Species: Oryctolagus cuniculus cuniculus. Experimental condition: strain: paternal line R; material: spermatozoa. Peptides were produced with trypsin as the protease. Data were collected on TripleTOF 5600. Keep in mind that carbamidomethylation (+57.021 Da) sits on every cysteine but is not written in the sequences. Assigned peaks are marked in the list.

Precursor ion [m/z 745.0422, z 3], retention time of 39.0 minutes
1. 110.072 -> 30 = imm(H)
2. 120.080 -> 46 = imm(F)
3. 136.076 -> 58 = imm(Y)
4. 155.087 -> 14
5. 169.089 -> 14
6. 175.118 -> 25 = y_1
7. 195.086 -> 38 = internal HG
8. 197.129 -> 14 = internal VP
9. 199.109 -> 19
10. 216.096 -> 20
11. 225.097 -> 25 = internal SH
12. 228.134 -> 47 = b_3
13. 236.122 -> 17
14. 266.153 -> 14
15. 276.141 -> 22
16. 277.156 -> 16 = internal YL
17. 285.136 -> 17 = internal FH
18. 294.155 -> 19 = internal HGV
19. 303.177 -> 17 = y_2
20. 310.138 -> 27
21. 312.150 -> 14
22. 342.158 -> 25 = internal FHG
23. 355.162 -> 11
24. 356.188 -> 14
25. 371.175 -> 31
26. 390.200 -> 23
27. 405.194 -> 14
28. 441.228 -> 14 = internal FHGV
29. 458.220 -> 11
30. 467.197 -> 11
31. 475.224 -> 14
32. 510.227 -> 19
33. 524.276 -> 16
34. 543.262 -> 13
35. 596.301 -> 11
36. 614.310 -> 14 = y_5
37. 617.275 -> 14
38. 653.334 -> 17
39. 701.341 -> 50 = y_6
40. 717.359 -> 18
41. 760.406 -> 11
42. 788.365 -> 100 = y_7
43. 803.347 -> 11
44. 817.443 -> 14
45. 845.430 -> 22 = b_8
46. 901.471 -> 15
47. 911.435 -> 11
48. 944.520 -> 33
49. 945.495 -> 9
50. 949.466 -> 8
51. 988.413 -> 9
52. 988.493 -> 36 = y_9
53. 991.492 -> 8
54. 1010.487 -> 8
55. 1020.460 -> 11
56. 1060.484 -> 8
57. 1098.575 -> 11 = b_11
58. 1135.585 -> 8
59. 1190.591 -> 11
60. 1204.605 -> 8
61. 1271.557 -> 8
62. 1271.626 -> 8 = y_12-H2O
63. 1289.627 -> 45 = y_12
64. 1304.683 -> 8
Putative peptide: GAVYLFHGVPGFSISSSHSQR, 0.99
Modifications: none
Theoretical neutral mass: 2232.1076 Da
Matched intensity: 53%
Bond coverage: 10 of 20
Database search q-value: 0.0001
Species: Oryctolagus cuniculus
Neutral mass: 2232.105 Da
Order not fixed by the main ion series: G1-V3, Y4-G8, P10-G11, S13-I14, S17-S19